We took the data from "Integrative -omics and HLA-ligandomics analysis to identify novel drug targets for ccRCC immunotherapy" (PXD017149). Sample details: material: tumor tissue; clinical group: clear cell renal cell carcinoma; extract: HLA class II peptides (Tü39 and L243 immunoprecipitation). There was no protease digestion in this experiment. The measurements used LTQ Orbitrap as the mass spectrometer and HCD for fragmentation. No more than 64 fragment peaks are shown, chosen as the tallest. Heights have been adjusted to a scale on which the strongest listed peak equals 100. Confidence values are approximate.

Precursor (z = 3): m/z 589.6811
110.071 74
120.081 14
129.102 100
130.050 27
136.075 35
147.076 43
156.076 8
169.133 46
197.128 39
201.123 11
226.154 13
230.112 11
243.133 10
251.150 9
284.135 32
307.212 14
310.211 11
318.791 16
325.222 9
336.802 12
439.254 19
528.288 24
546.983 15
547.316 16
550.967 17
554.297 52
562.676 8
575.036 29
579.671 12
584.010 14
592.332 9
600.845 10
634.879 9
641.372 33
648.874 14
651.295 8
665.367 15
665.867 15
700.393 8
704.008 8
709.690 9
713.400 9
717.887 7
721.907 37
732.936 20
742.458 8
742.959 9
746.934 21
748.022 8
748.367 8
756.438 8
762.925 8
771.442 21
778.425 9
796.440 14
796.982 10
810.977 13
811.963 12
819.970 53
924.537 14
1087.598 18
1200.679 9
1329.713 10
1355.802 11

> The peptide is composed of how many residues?
Residue count: 15.

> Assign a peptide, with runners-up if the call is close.
* KPVIELYKSRGVLHQ | almost certain, 99%

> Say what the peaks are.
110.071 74 immonium H
120.081 14 ?
129.102 100 ?
130.050 27 y1-NH3
136.075 35 immonium Y
147.076 43 y1
156.076 8 ?
169.133 46 internal-PV-CO
197.128 39 internal-PV
201.123 11 ?
226.154 13 b2
230.112 11 ?
243.133 10 internal-IE
251.150 9 internal-LH
284.135 32 y2
307.212 14 b3-H2O
310.211 11 internal-PVI
318.791 16 ?
325.222 9 b3
336.802 12 ?
439.254 19 internal-PVIE
528.288 24 ?
546.983 15 y14+++
547.316 16 y14+++ isotope
550.967 17 ?
554.297 52 ?
562.676 8 ?
575.036 29 ?
579.671 12 ?
584.010 14 prec-NH3+++
592.332 9 y10-NH3++
600.845 10 y10++
634.879 9 ?
641.372 33 ?
648.874 14 ?
651.295 8 ?
665.367 15 y11++
665.867 15 y11++ isotope
700.393 8 ?
704.008 8 ?
709.690 9 ?
713.400 9 y12-NH3++
717.887 7 ?
721.907 37 y12++
732.936 20 ?
742.458 8 b13++
742.959 9 b13++ isotope
746.934 21 ?
748.022 8 ?
748.367 8 ?
756.438 8 ?
762.925 8 y13-NH3++
771.442 21 y13++
778.425 9 y7-H2O
796.440 14 y7
796.982 10 ?
810.977 13 b14++
811.963 12 ?
819.970 53 y14++
924.537 14 y8
1087.598 18 y9
1200.679 9 y10
1329.713 10 y11
1355.802 11 ?